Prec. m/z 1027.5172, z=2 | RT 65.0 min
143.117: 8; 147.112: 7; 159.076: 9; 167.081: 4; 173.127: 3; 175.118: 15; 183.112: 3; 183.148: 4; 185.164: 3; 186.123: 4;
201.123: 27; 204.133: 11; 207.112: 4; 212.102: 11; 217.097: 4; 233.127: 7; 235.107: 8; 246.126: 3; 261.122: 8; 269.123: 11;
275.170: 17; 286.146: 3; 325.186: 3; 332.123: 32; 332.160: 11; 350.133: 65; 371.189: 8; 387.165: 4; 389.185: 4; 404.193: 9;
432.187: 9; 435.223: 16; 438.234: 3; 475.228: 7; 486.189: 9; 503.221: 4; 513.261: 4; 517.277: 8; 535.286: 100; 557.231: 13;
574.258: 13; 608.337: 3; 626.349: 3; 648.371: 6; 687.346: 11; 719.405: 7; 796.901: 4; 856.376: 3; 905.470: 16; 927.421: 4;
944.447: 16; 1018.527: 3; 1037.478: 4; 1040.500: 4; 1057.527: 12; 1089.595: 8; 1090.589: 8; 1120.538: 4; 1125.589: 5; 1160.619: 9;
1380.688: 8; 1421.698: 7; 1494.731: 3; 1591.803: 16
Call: FSDIPNGYAAIE(cam)AIPYAGK, good, 90%
PTMs: carbamidomethylation on E12 | Chemical formula: C95H140N22O29 | Monoisotopic mass: 2053.0157 Da | Mass error: +2.0 ppm | Backbone bonds with an ion: 13 of 18 | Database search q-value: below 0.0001 | From protein: Uncharacterized protein (PTTT1_LOCUS19954, A0A8J9SUV6) | Position in protein: 101-119 | Order taken from the database: F1-S2, P5-Y8, A10-I11
Assigned peaks: {"y1": 147.11, "y2-H2O": 186.12, "y2": 204.13, "a2": 207.11, "PN internal": 212.10, "b2-H2O": 217.10, "PY-CO internal": 233.13, "b2": 235.11, "PY internal": 261.12, "PNG internal": 269.12, "y3": 275.17, "IPN internal": 325.19, "b3-H2O": 332.12, "PYA internal": 332.16, "b3": 350.13, "AIE(cam) internal": 371.19, "PNGY internal": 432.19, "y4": 438.23, "PNGYA internal": 503.22, "y5": 535.29, "PNGYAA internal": 574.26, "y6": 648.37, "y7": 719.41, "y8": 905.47, "y10": 1089.60, "y11": 1160.62, "y15": 1591.80}

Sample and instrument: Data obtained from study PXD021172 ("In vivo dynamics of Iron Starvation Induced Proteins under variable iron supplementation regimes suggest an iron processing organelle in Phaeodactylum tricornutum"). The sample analysed here came from Phaeodactylum tricornutum. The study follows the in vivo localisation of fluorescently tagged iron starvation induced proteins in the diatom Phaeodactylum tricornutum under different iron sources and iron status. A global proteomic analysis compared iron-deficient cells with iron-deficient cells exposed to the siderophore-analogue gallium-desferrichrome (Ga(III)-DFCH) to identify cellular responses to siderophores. Sample conditions: material: cells. Proteolysis: trypsin. The experiment used Q Exactive Plus as its mass spectrometer.